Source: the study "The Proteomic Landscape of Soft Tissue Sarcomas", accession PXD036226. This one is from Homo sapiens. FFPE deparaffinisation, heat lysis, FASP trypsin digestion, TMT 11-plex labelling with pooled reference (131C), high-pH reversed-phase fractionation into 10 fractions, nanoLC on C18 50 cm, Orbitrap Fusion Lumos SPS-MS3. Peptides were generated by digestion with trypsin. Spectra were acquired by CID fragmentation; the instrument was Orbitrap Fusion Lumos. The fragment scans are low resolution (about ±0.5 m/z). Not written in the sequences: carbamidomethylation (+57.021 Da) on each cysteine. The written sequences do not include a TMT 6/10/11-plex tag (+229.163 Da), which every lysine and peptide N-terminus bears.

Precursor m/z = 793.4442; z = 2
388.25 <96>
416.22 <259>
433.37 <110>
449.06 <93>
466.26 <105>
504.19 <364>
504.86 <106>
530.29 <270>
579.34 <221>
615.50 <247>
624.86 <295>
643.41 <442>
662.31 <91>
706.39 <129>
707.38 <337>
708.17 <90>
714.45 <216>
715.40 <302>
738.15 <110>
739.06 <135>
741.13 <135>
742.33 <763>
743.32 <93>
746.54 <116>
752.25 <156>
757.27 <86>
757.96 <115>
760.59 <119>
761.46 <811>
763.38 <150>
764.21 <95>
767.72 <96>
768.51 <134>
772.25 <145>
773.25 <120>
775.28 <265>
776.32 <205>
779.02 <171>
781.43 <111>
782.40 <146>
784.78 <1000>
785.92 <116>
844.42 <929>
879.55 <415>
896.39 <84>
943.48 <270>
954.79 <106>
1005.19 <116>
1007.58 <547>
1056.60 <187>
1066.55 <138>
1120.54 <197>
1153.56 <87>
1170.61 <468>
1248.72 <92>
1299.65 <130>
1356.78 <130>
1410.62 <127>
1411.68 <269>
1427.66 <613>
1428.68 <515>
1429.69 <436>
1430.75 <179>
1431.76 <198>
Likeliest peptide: GENLVHQIQYR - 99%
Chemical formula: C67[13C]4H113N20[15N]O20; Mass error: +10.3 ppm; Matched intensity: 53%; Cleavages seen: 10 of 10; Measured neutral mass: 1584.874 Da; Order not shown by the fragments: none
Identified fragments:
388.25 <96> <a2>
416.22 <259> <b2>
433.37 <110> <none>
449.06 <93> <none>
466.26 <105> <y3>
504.19 <364> <b7++>
504.86 <106> <none>
530.29 <270> <b3>
579.34 <221> <y4>
615.50 <247> <none>
624.86 <295> <b9++>
643.41 <442> <b4>
662.31 <91> <none>
706.39 <129> <b10++>
707.38 <337> <y5>
708.17 <90> <none>
714.45 <216> <a5>
715.40 <302> <none>
738.15 <110> <none>
739.06 <135> <none>
741.13 <135> <none>
742.33 <763> <b5>
743.32 <93> <b5 M+1>
746.54 <116> <none>
752.25 <156> <none>
757.27 <86> <none>
757.96 <115> <none>
760.59 <119> <none>
761.46 <811> <none>
763.38 <150> <none>
764.21 <95> <none>
767.72 <96> <none>
768.51 <134> <none>
772.25 <145> <none>
773.25 <120> <none>
775.28 <265> <none>
776.32 <205> <none>
779.02 <171> <none>
781.43 <111> <none>
782.40 <146> <none>
784.78 <1000> <parent-H2O++>
785.92 <116> <none>
844.42 <929> <y6>
879.55 <415> <b6>
896.39 <84> <none>
943.48 <270> <y7>
954.79 <106> <none>
1005.19 <116> <none>
1007.58 <547> <b7>
1056.60 <187> <y8>
1066.55 <138> <none>
1120.54 <197> <b8>
1153.56 <87> <y9-NH3>
1170.61 <468> <y9>
1248.72 <92> <b9>
1299.65 <130> <y10>
1356.78 <130> <none>
1410.62 <127> <none>
1411.68 <269> <b10>
1427.66 <613> <none>
1428.68 <515> <none>
1429.69 <436> <none>
1430.75 <179> <none>
1431.76 <198> <none>